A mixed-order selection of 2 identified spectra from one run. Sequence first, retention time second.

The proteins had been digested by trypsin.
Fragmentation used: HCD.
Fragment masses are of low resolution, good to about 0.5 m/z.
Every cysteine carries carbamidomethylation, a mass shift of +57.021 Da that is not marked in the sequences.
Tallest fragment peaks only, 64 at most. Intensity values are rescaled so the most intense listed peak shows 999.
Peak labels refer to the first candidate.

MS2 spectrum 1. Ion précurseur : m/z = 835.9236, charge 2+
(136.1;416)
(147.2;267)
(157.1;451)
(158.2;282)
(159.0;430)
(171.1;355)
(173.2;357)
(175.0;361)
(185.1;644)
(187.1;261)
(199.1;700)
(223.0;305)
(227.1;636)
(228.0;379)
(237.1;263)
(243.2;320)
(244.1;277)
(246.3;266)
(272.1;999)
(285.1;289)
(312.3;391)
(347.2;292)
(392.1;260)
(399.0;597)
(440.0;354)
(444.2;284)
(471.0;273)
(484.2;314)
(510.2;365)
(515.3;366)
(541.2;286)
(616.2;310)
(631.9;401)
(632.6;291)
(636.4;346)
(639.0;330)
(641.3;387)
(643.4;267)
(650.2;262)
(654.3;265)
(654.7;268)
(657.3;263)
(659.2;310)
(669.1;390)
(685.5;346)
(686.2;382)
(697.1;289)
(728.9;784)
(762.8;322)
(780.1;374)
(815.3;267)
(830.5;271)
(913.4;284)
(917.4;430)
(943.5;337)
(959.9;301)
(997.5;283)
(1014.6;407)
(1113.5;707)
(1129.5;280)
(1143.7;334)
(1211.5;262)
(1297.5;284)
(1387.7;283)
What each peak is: y1 +R at 175.0, y4 +QLV at 515.3, y6 +WE at 830.5, y7 +L at 943.5, y8 +A at 1014.6, y9 +E at 1143.7, y11 +DE at 1387.7, b2 +SP at 185.1, b4 +VD at 399.0, b6 +EE at 657.3, y8-NH3 at 997.5, b5-H2O at 510.2, a2 at 157.1, imm. W at 159.0
Suggested sequence: SPVDEEALWEQLVR
Estimated confidence: confident, 99%
Also possible: none
tR = 77.1 min

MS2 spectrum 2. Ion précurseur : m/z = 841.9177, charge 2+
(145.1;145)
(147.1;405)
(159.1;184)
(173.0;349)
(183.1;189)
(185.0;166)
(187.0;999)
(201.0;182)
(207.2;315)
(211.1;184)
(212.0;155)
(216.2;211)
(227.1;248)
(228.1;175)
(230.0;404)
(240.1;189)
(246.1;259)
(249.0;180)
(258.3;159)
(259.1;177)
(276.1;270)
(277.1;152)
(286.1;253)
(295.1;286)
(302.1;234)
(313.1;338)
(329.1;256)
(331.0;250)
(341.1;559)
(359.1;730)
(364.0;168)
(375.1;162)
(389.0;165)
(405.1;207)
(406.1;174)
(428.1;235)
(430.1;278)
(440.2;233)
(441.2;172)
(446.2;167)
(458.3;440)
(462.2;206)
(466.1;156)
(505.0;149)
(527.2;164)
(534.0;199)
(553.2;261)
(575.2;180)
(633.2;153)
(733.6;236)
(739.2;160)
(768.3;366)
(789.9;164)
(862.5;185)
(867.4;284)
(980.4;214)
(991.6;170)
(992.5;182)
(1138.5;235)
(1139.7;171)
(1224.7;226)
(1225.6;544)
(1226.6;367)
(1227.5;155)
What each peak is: y1 +K at 147.1, y2 +V at 246.1, y4 +VL at 458.3, y7 +EFQ at 862.5, y8 +E at 991.6, y9 +F at 1138.5, y10 +S at 1225.6, b2 +GD at 173.0, b3 +G at 230.0, b4 +E at 359.1, b4-H2O at 341.1, b6-H2O at 527.2, a2 at 145.1, a4 at 331.0, a5 at 430.1, b5-H2O or y4-H2O at 440.2, y9 isotope at 1139.7, y10 isotope at 1226.6
Suggested sequence: GDGEVSFEEFQVLVK
Estimated confidence: confident, 99%
Also possible: none
tR = 75.1 min